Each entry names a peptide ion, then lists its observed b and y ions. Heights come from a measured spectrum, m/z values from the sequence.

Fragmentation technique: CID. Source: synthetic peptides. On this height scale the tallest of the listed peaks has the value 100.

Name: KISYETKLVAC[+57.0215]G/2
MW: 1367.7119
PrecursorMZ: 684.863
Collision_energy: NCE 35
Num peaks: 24
236.070 32 y2
242.186 9 b2
307.107 28 y3
329.218 6 b3
406.175 7 y4
482.279 2 b8 2+
492.282 11 b4
519.260 10 y5
520.758 2 y9 2+
531.813 8 b9 2+
564.274 2 y10 2+
567.332 9 b10 2+
621.324 25 b5
647.354 54 y6
722.372 20 b6
748.402 42 y7
850.467 21 b7
877.445 24 y8
963.551 29 b8
1040.508 21 y9
1062.619 97 b9
1127.540 100 y10
1133.656 59 b10
1240.624 37 y11

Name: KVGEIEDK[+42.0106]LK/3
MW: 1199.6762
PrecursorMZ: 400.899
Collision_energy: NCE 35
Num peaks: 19
147.113 7 y1
228.171 5 b2
260.197 13 y2
264.163 9 b5 2+
273.168 11 y4 2+
285.192 2 b3
328.684 99 b6 2+
337.690 29 y5 2+
386.198 10 b7 2+
394.232 7 y6 2+
414.235 45 b4
430.302 10 y3
471.251 17 b8 2+
487.264 9 y8 2+
527.319 60 b5
527.793 17 b9 2+
545.329 100 y4
656.361 23 b6
674.372 29 y5

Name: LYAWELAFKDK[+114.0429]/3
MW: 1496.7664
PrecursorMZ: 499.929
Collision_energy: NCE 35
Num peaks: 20
261.156 3 y1
277.155 16 b2
326.177 4 y4 2+
348.192 3 b3
361.695 3 y5 2+
376.183 3 y2
418.237 3 y6 2+
482.759 2 y7 2+
504.278 2 y3
575.798 8 y8 2+
611.317 100 y9 2+
619.316 4 b10 2+
651.346 15 y4
663.314 5 b5
692.848 29 y10 2+
722.383 9 y5
776.398 6 b6
835.467 3 y6
847.435 2 b7
964.510 2 y7

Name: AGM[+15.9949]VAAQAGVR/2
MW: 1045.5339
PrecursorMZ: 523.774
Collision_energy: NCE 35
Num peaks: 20
175.119 7 y1
274.187 10 y2
276.101 29 b3
331.209 34 y3
375.170 31 b4
386.227 1 y8 2+
402.246 34 y4
446.207 68 b5
459.745 31 y9 2+
488.256 14 y10 2+
517.244 17 b6
530.305 23 y5
601.342 97 y6
645.302 17 b7
672.379 100 y7
716.340 27 b8
771.447 44 y8
773.361 12 b9
872.429 22 b10
918.483 2 y9

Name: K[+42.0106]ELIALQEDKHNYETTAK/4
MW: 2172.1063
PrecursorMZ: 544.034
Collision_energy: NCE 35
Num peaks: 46
218.150 1 y2
263.665 1 b4 2+
275.148 1 y5 2+
299.184 3 b5 2+
300.155 13 b2
319.198 3 y3
355.726 9 b6 2+
356.679 9 y6 2+
364.521 9 y9 3+
402.863 4 y10 3+
404.227 1 b10 3+
413.239 16 b3
413.701 6 y7 2+
420.245 10 y4
445.877 3 y11 3+
449.914 6 b11 3+
482.230 10 y8 2+
484.277 11 b8 2+
487.928 12 b12 3+
488.564 26 y12 3+
526.324 100 b4
549.288 6 y5
549.937 5 y14 3+
585.297 7 b14 3+
587.632 21 y15 3+
597.361 53 b5
603.791 21 y10 2+
618.979 6 b15 3+
625.327 82 y16 3+
652.662 3 b16 3+
668.312 63 y11 2+
674.367 13 b11 2+
676.341 5 b17 3+
710.445 12 b6
712.351 11 y6
731.388 6 b12 2+
732.342 48 y12 2+
788.884 8 y13 2+
812.920 2 b13 2+
824.402 21 y14 2+
826.394 8 y7
838.503 2 b7
877.441 2 b14 2+
880.944 2 y15 2+
963.453 7 y8
1082.573 2 b9

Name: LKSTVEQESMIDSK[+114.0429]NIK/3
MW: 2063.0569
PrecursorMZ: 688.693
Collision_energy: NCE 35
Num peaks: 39
242.186 6 b2
260.197 1 y2
329.218 2 b3
329.692 2 b6 2+
352.208 5 y5 2+
374.240 5 y3
409.722 4 y6 2+
430.266 3 b4
458.243 4 b8 2+
466.264 10 y7 2+
501.759 4 b9 2+
529.334 17 b5
531.784 7 y8 2+
567.279 8 b10 2+
575.300 6 y9 2+
616.378 10 y4
623.821 4 b11 2+
639.822 3 y10 2+
658.377 8 b6
681.334 3 b12 2+
703.410 21 y5
724.851 2 b13 2+
768.372 10 y12 2+
786.436 3 b7
818.437 60 y6
845.919 5 b14 2+
868.430 8 y14 2+
902.941 18 b15 2+
911.946 100 y15 2+
915.478 8 b8
931.521 31 y7
959.483 16 b16 2+
975.994 3 y16 2+
1002.510 5 b9
1062.561 7 y8
1133.551 12 b10
1149.593 6 y9
1246.635 3 b11
1361.662 1 b12